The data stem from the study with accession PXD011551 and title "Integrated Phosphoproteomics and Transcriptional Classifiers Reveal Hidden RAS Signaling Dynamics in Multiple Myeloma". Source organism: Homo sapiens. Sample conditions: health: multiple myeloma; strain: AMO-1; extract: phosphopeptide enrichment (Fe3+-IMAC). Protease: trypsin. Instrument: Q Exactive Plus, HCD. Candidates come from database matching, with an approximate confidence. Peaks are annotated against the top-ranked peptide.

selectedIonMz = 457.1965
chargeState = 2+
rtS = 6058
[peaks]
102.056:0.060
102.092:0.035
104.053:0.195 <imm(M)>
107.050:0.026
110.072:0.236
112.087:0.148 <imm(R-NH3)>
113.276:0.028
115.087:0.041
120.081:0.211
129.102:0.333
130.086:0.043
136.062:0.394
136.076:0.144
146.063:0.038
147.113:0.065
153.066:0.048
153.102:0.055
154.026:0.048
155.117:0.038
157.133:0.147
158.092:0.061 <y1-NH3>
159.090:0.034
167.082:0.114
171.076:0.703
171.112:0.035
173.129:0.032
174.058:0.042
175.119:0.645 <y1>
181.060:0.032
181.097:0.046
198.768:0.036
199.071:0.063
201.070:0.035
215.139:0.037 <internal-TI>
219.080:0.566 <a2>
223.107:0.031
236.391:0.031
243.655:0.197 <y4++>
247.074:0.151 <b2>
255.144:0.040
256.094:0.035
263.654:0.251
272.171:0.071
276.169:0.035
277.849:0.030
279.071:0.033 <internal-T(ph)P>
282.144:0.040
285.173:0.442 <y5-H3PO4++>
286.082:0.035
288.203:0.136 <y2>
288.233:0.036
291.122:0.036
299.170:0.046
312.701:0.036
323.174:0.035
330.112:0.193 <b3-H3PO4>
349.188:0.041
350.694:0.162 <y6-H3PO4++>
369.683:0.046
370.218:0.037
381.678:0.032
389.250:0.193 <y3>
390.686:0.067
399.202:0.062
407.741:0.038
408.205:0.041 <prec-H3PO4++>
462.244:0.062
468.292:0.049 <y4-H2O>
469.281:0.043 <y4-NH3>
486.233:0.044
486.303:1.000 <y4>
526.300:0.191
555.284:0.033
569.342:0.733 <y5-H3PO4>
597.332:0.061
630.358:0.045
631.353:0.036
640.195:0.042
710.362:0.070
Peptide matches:
1. DMT(ph)PTIR (confident, 99%)
Matched intensity: 51%
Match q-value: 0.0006
Protein match: Receptor-binding cancer antigen expressed on SiSo cells (EBAG9, O00559)
Protein positions: 97-103
Protein's organism: Homo sapiens
Neutral mass: 912.378 Da